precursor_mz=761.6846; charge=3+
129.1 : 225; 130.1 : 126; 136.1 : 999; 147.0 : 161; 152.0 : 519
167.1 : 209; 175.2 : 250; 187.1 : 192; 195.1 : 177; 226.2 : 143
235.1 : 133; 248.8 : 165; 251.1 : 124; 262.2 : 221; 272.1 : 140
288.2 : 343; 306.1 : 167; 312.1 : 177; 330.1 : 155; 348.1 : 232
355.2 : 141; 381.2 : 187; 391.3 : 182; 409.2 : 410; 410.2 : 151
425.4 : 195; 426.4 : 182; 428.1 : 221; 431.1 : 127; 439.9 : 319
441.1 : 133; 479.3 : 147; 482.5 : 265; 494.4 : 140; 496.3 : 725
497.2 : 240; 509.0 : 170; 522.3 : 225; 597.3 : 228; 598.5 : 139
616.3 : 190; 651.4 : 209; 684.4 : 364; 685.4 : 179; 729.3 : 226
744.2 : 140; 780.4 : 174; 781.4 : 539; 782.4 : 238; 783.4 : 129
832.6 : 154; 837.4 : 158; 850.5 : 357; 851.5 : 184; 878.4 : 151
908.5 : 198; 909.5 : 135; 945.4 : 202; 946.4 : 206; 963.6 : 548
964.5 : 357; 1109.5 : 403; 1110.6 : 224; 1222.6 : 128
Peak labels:
| m/z | ion |
|---|---|
| 175.2 | y1 |
| 262.2 | y2 |
| 496.3 | y4 |
| 248.8 | y4²⁺ |
| 597.3 | y5 |
| 684.4 | y6 |
| 781.4 | y7 |
| 616.3 | y11²⁺ |
| 272.1 | b3 |
| 409.2 | b4 |
| 522.3 | b5 |
| 651.4 | b6 |
| 780.4 | b7 |
| 837.4 | b8 |
| 908.5 | b9 |
| 1109.5 | b12 |
| 1222.6 | b13 |
| 850.5 | y8-H3PO4 |
| 963.6 | y9-H3PO4 |
| 832.6 | y17-H3PO4²⁺ |
| 187.1 | a2 |
| 381.2 | y3-H2O or a4 |
| 729.3 | parent-H3PO4³⁺ |
| 410.2 | b4+i |
| 497.2 | y4+i |
| 685.4 | y6+i |
| 782.4 | y7+i |
| 851.5 | y8-H3PO4+i |
| 909.5 | b9+i |
| 964.5 | y9-H3PO4+i |
| 1110.6 | b12+i |
Proposed sequence: DVGHLEEGASGGLLS(ph)PSTPHSR
Assignment confidence: 0.98
Mods: phosphorylation on S15; Molecular formula: C92H148N29O37P; Matched intensity: 53%; Backbone bonds with an ion: 16 of 21; Source protein: 182 kDa tankyrase-1-binding protein (Tnks1bp1, P58871); Precursor neutral mass: 2282.032 Da; Stretches of unproven order: D1-G3, S10-G11, L14-S15, P19-H20

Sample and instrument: The sample under study is from Mus musculus. Note that the instrument was Orbitrap Fusion Lumos. MS2 resolution: low (0.5 m/z tolerance).